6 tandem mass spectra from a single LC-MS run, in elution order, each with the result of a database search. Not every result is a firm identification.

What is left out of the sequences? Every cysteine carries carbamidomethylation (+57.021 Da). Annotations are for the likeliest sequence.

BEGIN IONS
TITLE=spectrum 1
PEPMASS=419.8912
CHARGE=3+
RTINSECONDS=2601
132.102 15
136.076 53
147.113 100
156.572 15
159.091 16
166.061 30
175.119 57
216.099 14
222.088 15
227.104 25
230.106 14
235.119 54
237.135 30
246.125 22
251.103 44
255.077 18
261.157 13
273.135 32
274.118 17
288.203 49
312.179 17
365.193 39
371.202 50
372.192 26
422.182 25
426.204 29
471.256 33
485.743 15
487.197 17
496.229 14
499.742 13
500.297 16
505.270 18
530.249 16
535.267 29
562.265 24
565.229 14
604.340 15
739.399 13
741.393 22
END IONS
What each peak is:
147.113 y1
426.204 b7++
499.742 b8++
Peptide matches:
1) HELGREEFIK (prob. 90%)

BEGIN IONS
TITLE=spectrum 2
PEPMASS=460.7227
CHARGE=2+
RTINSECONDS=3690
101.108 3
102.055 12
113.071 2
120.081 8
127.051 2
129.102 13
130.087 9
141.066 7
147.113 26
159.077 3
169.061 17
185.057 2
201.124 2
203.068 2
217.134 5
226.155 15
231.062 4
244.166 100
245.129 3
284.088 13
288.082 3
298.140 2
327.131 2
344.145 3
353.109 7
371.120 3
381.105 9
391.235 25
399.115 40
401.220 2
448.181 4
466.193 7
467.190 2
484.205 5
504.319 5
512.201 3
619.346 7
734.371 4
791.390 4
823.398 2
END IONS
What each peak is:
101.108 immonium K
102.055 a1
120.081 immonium F
129.102 y1-H2O
130.087 y1-NH3
147.113 y1
159.077 a2
169.061 b2-H2O
203.068 internal DD-CO
217.134 internal FP-CO
226.155 y2-H2O
231.062 internal DD
244.166 y2
245.129 internal FP
284.088 b3-H2O
288.082 internal GDD
344.145 internal DDL
391.235 y3
399.115 b4-H2O
504.319 y4
512.201 b5-H2O
619.346 y5
734.371 y6
791.390 y7
Peptide matches:
1) EGDDLFPK (prob. 99%)

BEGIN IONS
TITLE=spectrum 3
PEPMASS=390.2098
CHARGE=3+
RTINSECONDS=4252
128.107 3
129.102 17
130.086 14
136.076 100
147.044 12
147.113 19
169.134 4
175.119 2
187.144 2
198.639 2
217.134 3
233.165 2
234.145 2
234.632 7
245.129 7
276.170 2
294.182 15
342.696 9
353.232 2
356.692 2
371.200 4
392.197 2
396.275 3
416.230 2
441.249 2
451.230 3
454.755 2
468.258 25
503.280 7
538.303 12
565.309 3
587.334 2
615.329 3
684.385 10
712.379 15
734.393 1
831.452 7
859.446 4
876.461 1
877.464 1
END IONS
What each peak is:
129.102 y1-H2O
130.086 y1-NH3
136.076 immonium Y
147.113 y1
217.134 internal PF-CO
245.129 internal PF
276.170 y2-H2O
294.182 y2
353.232 internal PVR
392.197 internal PFF
441.249 y3
454.755 y7++
468.258 internal PVRD
503.280 y8++
538.303 y4
565.309 internal PVRDP
712.379 internal PVRDPF
Peptide matches:
1) YPVRDPFFK (prob. 99%)

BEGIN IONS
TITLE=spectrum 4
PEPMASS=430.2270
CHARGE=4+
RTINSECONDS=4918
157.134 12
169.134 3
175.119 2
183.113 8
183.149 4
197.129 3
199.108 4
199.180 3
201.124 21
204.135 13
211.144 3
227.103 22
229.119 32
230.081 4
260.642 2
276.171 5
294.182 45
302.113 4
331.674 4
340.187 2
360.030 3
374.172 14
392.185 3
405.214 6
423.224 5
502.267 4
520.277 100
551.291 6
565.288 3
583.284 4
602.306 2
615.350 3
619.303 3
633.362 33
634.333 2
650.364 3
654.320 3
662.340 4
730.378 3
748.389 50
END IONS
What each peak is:
157.134 a2
276.171 y2-H2O
294.182 y2
619.303 y5
Peptide matches:
1) ALQSDLRAPFGMHFK (prob. 60%)

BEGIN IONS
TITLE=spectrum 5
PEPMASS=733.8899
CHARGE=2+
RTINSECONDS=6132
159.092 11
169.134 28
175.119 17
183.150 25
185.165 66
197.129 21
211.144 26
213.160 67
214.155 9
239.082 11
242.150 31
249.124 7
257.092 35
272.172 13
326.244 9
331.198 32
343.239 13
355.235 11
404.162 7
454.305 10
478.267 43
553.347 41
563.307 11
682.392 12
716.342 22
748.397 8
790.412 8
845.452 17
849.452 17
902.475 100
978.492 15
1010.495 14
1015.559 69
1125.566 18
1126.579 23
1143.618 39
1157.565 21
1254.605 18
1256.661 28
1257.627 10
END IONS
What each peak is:
183.150 a2
211.144 b2
343.239 y3
790.412 y7
1010.495 y9
1157.565 y10
Peptide matches:
1) LPVFGYGFQDPVK (prob. 90%)

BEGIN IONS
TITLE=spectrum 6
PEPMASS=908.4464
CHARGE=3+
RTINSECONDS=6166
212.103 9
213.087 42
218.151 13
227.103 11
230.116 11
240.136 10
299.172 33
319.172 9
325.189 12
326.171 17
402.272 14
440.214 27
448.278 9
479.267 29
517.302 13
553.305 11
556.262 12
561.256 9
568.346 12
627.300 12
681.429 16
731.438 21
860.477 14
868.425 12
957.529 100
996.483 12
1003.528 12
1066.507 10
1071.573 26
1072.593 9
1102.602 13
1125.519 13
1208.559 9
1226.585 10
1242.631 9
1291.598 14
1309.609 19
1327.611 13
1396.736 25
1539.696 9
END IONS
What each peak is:
212.103 internal NP
213.087 internal PD
218.151 y2
227.103 internal PE
299.172 b3
325.189 internal LNP
326.171 internal PDL
402.272 y4
440.214 internal PDLN
479.267 y9++
517.302 y5
556.262 internal PETLD
561.256 b5
627.300 internal PETLDA
731.438 y7
860.477 y8
868.425 b8
957.529 y9
996.483 b9
1071.573 y10
1125.519 b10
1208.559 b11-H2O
1226.585 b11
1309.609 b12-H2O
1327.611 b12
1396.736 y13
1539.696 b14
Peptide matches:
1) ANIMMAVHQETTPDLNPETLDALAK (prob. 90%)

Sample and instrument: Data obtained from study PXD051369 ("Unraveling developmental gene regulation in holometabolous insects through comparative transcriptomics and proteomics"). Sample species: Bombyx mori. The peptides come from proteins digested with trypsin. MS instrument: Orbitrap Exploris 480 | fragmentation: HCD.